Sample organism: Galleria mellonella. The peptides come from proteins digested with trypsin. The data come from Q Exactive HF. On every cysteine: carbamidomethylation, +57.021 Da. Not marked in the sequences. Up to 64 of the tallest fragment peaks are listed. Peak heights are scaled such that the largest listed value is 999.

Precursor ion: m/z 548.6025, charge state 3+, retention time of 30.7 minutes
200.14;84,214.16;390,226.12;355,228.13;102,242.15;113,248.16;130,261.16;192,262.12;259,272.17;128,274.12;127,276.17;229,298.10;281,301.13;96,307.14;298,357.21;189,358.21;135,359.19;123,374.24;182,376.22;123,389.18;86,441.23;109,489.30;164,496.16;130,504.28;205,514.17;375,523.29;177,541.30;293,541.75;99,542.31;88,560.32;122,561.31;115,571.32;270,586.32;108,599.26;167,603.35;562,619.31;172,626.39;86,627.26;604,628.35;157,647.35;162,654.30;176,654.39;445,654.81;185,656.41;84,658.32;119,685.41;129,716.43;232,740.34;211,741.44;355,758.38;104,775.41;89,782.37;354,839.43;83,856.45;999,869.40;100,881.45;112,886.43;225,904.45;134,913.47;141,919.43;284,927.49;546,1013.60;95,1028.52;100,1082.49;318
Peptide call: CHSEIIEQSWLNK
Chance of being right: 99%
Formula: C71H110N20O23S | Error: +5.1 ppm | Explained intensity: 24% | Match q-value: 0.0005 | Protein's organism: Galleria mellonella | Precursor neutral mass: 1642.786 Da | Order taken from the database: C1-H2, S3-E4, N12-K13
Assigned peaks: 627.26 = b5+ | 514.17 = b4+ | 298.10 = b2+ | 886.43 = y7-H2O+ | 740.34 = b6+ | 261.16 = y2+ | 357.21 = y3-NH3+ | 374.24 = y3+ | 599.26 = a5+ | 647.35 = y5+ | 904.45 = y7+ | 496.16 = b4-H2O+ | 560.32 = y4+ | 758.38 = y6-NH3+ | 775.41 = y6+ | 542.31 = y4-H2O+